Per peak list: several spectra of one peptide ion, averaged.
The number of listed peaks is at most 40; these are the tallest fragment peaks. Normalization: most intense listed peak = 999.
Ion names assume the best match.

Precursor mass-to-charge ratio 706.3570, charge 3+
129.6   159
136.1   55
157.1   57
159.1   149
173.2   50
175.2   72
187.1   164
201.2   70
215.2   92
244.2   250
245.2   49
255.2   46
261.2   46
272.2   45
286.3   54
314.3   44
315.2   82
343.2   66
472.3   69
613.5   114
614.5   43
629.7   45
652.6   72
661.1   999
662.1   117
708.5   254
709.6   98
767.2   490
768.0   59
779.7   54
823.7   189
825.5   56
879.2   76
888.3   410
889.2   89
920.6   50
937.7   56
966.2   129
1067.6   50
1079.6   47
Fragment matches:
y1 +R: 175.2
y2 +P: 272.2
y4^2+ +WL: 286.3
y5 +H: 708.5
y7 +PD: 920.6
y10^2+ +PFR: 661.1
y12^2+ +PD: 767.2
y13^2+ +I: 823.7
y14^2+ +E: 888.3
y15^2+ +V: 937.7
y16^2+ +G: 966.2
b2 +DA: 187.1
b3 +G: 244.2
b4 +V: 343.2
b5 +E: 472.3
y1-18: 157.1
y2-17: 255.2
y14-18^2+: 879.2
a4: 315.2
W immonium: 159.1
y5 isotope: 709.6
Sequence: DAGVEIPDPFRPDHWLPR
How sure: confident
Calculated mass: 2116.0490 Da
Share of listed intensity explained: 74%

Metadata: Material from Zea mays was analysed. Fragmentation was carried out by HCD. Fragment m/z values are accurate only to about 0.5.